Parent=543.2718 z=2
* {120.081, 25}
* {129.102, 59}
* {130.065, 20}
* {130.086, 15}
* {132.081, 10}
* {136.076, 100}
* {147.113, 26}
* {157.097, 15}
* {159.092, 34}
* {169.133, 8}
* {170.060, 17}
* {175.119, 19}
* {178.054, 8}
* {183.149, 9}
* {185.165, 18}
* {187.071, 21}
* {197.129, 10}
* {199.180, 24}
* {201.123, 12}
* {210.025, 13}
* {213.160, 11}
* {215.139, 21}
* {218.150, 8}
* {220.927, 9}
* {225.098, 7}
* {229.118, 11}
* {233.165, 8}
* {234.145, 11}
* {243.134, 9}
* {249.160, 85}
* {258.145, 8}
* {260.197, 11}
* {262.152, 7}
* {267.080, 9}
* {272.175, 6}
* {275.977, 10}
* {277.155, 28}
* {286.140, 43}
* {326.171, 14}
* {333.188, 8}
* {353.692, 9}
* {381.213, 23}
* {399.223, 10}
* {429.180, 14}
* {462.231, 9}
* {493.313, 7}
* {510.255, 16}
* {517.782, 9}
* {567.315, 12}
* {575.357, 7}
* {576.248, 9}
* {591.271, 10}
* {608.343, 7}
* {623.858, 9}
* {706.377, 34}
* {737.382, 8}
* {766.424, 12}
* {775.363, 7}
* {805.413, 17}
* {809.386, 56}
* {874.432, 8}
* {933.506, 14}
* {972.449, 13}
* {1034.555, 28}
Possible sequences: {"LYCPVEFSK": 0.99}
Modifications: none
Precursor mass error: +2.5 ppm
Matched intensity: 47%
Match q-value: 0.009
Observed mass: 1084.529 Da
Stretches of unproven order: P4-V5
Assigned peaks:
| m/z | ion |
|---|---|
| 136.076 | imm. Y |
| 249.160 | a2 |
| 129.102 | y1-H2O |
| 809.386 | y7 |
| 706.377 | y6 |
| 277.155 | b2 |
| 147.113 | y1 |
| 120.081 | imm. F |
| 381.213 | y3 |
| 510.255 | y4 |
| 130.086 | y1-NH3 |
| 429.180 | internal CPVE |
| 326.171 | internal PVE |
| 972.449 | y8 |
| 234.145 | y2 |
| 353.692 | y6 2+ |

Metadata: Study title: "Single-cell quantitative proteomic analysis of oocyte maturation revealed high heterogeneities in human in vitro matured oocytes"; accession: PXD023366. Sample from Homo sapiens. Sample conditions: material: oocyte (single cell); time: germinal vesicle stage; treatment: none (immature). enzyme=trypsin. Instrument: Q Exactive HF, HCD.